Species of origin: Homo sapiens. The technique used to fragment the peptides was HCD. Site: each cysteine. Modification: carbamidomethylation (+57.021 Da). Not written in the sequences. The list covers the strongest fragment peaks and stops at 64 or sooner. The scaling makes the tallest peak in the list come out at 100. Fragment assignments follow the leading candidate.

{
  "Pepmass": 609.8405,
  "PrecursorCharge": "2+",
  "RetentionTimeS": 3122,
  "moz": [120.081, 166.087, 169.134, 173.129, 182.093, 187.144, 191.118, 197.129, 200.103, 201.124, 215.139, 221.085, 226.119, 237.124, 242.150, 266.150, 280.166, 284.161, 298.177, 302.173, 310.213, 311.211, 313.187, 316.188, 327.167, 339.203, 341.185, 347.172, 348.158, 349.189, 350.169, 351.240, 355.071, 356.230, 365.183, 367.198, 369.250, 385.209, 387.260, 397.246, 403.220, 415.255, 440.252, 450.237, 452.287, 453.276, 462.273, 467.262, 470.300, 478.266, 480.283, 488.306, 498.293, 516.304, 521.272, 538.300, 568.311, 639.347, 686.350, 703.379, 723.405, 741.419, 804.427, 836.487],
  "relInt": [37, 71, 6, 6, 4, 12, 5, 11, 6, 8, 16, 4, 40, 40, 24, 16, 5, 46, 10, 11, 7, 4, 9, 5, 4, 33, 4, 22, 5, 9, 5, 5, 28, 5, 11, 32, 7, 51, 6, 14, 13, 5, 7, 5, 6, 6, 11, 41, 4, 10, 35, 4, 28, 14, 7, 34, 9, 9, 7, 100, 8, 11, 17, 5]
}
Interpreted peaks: 120.081 [imm(F)] | 166.087 [y1+] | 173.129 [a2+] | 187.144 [int TI-CO] | 197.129 [int TI-H2O] | 200.103 [int QA] | 201.124 [b2+] | 215.139 [int TI] | 226.119 [int PQ] | 237.124 [y2+] | 242.150 [int QI] | 284.161 [b3-H2O+] | 298.177 [int TIT-H2O] | 302.173 [b3+] | 313.187 [int IQA] | 316.188 [int TIT] | 327.167 [int TPQ] | 339.203 [int PQI] | 347.172 [y3-H2O+] | 348.158 [y3-NH3+] | 365.183 [y3+] | 387.260 [a4+] | 397.246 [b4-H2O+] | 403.220 [int STIT] | 415.255 [b4+] | 440.252 [int ITPQ] | 467.262 [int PQIQ] | 478.266 [y4+] | 488.306 [a5+] | 498.293 [b5-H2O+] | 516.304 [b5+] | 538.300 [int PQIQA] | 686.350 [y6-NH3+] | 703.379 [y6+] | 723.405 [b7-H2O+] | 741.419 [b7+] | 804.427 [y7+] | 836.487 [b8-H2O+]
Top hit: ISTITPQIQAF
Confidence: 99%
Intensity explained: 72%; Bond coverage: 8 of 10; Species: Homo sapiens; Precursor neutral mass: 1217.666 Da; Order taken from the database: I1-S2, P6-Q7